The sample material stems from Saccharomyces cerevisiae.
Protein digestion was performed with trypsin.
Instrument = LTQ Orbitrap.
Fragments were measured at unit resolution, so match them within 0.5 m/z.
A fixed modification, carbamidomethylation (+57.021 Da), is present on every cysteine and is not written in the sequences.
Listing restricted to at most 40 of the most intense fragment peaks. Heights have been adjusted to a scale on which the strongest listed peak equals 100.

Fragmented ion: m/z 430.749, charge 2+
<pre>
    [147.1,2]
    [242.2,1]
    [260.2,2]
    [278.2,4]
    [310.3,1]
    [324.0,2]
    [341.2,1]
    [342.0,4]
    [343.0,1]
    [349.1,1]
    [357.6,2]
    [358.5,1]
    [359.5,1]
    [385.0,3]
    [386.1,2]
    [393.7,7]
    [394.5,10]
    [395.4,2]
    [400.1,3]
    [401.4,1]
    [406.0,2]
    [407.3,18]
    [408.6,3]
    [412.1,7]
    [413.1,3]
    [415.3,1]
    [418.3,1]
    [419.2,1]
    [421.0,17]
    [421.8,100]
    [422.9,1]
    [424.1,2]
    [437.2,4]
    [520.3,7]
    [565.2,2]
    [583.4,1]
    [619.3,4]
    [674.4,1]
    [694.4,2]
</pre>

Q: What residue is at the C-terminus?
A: K, lysine.

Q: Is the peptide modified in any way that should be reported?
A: None to report.

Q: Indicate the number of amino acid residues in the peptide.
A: A total of 7 residues.

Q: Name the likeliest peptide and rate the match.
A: QIVIEMK
Certainty: secure

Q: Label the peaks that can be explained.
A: {"260.2": "y2-18", "278.2": "y2", "407.3": "y3", "421.8": "prec-18^2", "437.2": "b4-17", "520.3": "y4", "619.3": "y5"}

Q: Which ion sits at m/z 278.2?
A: That peak, m/z 278.2, is y2: the last 2 residues (MK), charge 1+.

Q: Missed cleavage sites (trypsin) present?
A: No, none.

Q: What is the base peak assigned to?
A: Peak m/z 421.8 -> prec-18^2: the whole peptide after loss of water.

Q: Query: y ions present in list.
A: y2, y3, y4 and y5.